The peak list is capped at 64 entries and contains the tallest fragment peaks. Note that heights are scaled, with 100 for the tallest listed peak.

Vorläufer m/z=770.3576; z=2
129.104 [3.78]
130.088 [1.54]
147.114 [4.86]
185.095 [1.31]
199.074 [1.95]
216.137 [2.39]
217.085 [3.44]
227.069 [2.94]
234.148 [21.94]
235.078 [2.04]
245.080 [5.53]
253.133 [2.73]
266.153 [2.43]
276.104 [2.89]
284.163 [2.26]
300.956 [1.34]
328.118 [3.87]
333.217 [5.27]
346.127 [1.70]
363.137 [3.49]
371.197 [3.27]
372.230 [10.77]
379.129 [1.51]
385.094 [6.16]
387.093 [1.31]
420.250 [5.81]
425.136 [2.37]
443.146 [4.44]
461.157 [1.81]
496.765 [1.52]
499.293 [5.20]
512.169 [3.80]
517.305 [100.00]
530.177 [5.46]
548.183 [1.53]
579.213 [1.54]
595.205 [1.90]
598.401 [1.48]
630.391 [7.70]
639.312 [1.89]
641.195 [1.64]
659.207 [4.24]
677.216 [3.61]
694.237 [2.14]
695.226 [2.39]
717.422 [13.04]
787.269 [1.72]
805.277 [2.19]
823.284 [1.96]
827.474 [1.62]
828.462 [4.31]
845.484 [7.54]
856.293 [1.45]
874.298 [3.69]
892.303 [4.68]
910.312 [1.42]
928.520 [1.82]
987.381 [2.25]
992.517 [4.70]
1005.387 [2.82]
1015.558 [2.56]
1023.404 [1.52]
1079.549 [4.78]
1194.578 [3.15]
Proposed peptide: EDTDSM(ox)QSIPSVSK
Probability: 0.99
Modified residues: oxidation on M6; Chemical formula: C61H102N16O28S; Precursor error: +15.3 ppm; Matched intensity: 84%; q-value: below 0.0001; Species: Leuconostoc gasicomitatum; Precursor neutral mass: 1538.701 Da; Residues the ladder does not order: E1-D2
Fragment matches:
129.104 [3.78] "y1-H2O"
130.088 [1.54] "y1-NH3"
147.114 [4.86] "y1"
185.095 [1.31] "int. PS"
199.074 [1.95] "?"
216.137 [2.39] "y2-H2O"
217.085 [3.44] "a2"
227.069 [2.94] "b2-H2O"
234.148 [21.94] "y2"
235.078 [2.04] "int. SM(ox)"
245.080 [5.53] "b2"
253.133 [2.73] "?"
266.153 [2.43] "int. PSV-H2O"
276.104 [2.89] "int. M(ox)Q"
284.163 [2.26] "int. PSV"
300.956 [1.34] "?"
328.118 [3.87] "b3-H2O"
333.217 [5.27] "y3"
346.127 [1.70] "b3"
363.137 [3.49] "int. SM(ox)Q"
371.197 [3.27] "int. PSVS"
372.230 [10.77] "?"
379.129 [1.51] "?"
385.094 [6.16] "?"
387.093 [1.31] "?"
420.250 [5.81] "y4"
425.136 [2.37] "?"
443.146 [4.44] "b4-H2O"
461.157 [1.81] "b4"
496.765 [1.52] "y9(2+)"
499.293 [5.20] "y5-H2O"
512.169 [3.80] "?"
517.305 [100.00] "y5"
530.177 [5.46] "b5-H2O"
548.183 [1.53] "b5"
579.213 [1.54] "?"
595.205 [1.90] "?"
598.401 [1.48] "?"
630.391 [7.70] "y6"
639.312 [1.89] "y12-H2O(2+)"
641.195 [1.64] "?"
659.207 [4.24] "?"
677.216 [3.61] "b6-H2O"
694.237 [2.14] "?"
695.226 [2.39] "b6"
717.422 [13.04] "y7"
787.269 [1.72] "?"
805.277 [2.19] "b7-H2O"
823.284 [1.96] "b7"
827.474 [1.62] "y8-H2O"
828.462 [4.31] "y8-NH3"
845.484 [7.54] "y8"
856.293 [1.45] "?"
874.298 [3.69] "?"
892.303 [4.68] "b8-H2O"
910.312 [1.42] "b8"
928.520 [1.82] "y9-CH4SO"
987.381 [2.25] "?"
992.517 [4.70] "y9"
1005.387 [2.82] "b9-H2O"
1015.558 [2.56] "y10-CH4SO"
1023.404 [1.52] "b9"
1079.549 [4.78] "y10"
1194.578 [3.15] "y11"

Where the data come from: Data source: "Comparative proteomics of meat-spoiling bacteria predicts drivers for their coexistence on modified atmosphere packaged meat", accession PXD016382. Sample details: material: bacterial cells; medium: meat simulation medium; time: exponential growth phase. Digestion was done with trypsin. These are HCD spectra acquired on Q Exactive HF-X.